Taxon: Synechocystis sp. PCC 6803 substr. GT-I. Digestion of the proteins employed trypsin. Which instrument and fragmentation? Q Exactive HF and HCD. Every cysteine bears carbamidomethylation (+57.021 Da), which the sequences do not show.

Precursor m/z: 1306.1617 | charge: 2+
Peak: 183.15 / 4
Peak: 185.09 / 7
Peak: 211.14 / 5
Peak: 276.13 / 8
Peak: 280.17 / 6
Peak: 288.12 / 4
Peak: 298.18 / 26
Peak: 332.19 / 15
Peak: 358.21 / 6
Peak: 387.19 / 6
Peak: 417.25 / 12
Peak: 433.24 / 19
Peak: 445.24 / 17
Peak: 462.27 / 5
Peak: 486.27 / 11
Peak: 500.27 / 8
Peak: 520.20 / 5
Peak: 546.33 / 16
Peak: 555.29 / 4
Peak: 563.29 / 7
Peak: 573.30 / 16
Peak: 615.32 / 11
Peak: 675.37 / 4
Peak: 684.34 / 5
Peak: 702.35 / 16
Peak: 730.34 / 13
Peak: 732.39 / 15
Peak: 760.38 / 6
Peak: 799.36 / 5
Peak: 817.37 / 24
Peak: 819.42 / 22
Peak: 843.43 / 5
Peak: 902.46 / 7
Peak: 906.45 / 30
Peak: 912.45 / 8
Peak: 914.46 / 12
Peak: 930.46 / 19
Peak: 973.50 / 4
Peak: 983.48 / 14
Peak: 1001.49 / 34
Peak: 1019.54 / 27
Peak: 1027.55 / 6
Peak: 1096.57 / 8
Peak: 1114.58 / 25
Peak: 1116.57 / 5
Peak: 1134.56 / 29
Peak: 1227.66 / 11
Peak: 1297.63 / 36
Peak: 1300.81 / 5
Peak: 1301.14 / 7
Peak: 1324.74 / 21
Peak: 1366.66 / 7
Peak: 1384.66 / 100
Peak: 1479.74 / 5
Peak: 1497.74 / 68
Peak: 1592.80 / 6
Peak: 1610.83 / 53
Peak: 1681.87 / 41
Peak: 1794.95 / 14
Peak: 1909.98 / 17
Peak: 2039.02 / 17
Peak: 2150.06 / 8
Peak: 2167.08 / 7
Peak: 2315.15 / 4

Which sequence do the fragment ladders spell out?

The precursor has m/z 1306.1617 and charge 2+, which gives a neutral mass of 2610.309 Da.

Stepping through the y ions from the C-terminus, beginning from water plus a proton (19.018):
y 332.19: +313.17 = a gap, not read here
y 433.24: +101.05 = T
y 546.33: +113.09 = L/I
y 675.37: +129.04 = E
y 732.39: +57.02 = G
y 819.42: +87.03 = S
y 906.45: +87.03 = S
y 1019.54: +113.09 = L/I
y 1134.56: +115.02 = D
y 1297.63: +163.07 = Y
y 1384.66: +87.03 = S
y 1497.74: +113.08 = L/I
y 1610.83: +113.09 = L/I
y 1681.87: +71.04 = A
y 1794.95: +113.08 = L/I
y 1909.98: +115.03 = D
y 2039.02: +129.04 = E
y 2167.08: +128.06 = Q
Step from the final y ion to the whole peptide (MH+): 444.24 = a gap, not read here

b ions, from the N-terminus, starting at a proton (1.007):
b2 185.09: +184.08 = possibly P + S (order not shown)
b3 298.18: +113.09 = L/I
b4 445.24: +147.06 = F
b5 573.30: +128.06 = Q
b6 702.35: +129.05 = E
b7 817.37: +115.02 = D
b8 930.46: +113.09 = L/I
b9 1001.49: +71.03 = A
b10 1114.58: +113.09 = L/I
b11 1227.66: +113.08 = L/I

So far the sequence reads [gap 184.08]LFQEDLALLSYDLSSGELT[gap 313.17], with masses in place of the unread parts. Leu and Ile weigh the same, so both are written L.

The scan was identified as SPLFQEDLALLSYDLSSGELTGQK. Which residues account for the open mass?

Gap 184.08 -> SP (184.085)
Gap 313.17 -> GQK (313.175)
The peptide's calculated mass is 2610.306 Da.

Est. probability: 99%
Peaks accounted for: internal PL-CO 183.15; b2 185.09; internal PL 211.14; internal FQ 276.13; b3-H2O 280.17; b3 298.18; y3 332.19; internal PLF 358.21; internal SGEL 387.19; a4 417.25; y4 433.24; b4 445.24; internal PLFQ 486.27; internal FQED 520.20; y5 546.33; b5-H2O 555.29; b5 573.30; internal PLFQE 615.32; y6 675.37; b6-H2O 684.34; b6 702.35; internal PLFQED 730.34; y7 732.39; b7-H2O 799.36; b7 817.37; y8 819.42; a8 902.46; y9 906.45; b8-H2O 912.45; b8 930.46; a9 973.50; b9-H2O 983.48; b9 1001.49; y10 1019.54; b10-H2O 1096.57; b10 1114.58; y11 1134.56; b11 1227.66; y12 1297.63; y13-H2O 1366.66; y13 1384.66; y14-H2O 1479.74; y14 1497.74; y15 1610.83; y16 1681.87; y17 1794.95; y18 1909.98; y19 2039.02; y20-NH3 2150.06; y20 2167.08